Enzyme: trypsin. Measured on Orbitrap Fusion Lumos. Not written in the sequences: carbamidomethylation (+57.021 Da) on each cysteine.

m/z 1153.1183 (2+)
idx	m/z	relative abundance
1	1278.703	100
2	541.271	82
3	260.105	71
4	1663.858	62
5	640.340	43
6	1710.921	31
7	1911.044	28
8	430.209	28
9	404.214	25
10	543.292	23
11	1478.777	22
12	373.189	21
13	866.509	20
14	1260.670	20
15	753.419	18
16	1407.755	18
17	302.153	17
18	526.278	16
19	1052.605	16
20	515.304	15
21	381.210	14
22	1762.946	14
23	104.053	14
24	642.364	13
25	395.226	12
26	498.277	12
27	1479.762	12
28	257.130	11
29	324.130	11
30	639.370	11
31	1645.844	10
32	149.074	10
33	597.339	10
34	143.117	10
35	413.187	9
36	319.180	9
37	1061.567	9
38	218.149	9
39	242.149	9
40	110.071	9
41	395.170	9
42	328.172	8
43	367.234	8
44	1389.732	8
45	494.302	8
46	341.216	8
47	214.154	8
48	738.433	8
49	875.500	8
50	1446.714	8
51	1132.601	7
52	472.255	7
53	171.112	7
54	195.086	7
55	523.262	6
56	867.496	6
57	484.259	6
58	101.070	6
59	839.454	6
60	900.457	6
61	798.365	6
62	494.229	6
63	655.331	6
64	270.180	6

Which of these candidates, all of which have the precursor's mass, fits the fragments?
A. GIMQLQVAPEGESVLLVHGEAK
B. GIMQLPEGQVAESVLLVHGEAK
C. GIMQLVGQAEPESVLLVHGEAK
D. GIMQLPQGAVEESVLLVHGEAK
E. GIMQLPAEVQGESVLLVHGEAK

C: GIMQLVGQAEPESVLLVHGEAK.

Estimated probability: 0.99
Ions assigned:
- y12, 1278.70
- y5, 541.27
- MQ internal, 260.11
- y16, 1663.86
- y6, 640.34
- b4, 430.21
- y4, 404.21
- b5, 543.29
- y14, 1478.78
- IMQ internal, 373.19
- y8, 866.51
- y7, 753.42
- y13, 1407.76
- b3, 302.15
- y10, 1052.61
- y17, 1762.95
- imm(M), 104.05
- b6, 642.36
- HGE internal, 324.13
- PESVLL internal, 639.37
- y16-18, 1645.84
- a2, 143.12
- b4-17, 413.19
- y2, 218.15
- QL internal, 242.15
- imm(H), 110.07
- y13-18, 1389.73
- QLV internal, 341.22
- QL-28 internal, 214.15
- MQLV internal, 472.26
- b2, 171.11
- HG internal, 195.09
- y5-18, 523.26
- imm(Q), 101.07
- LVG internal, 270.18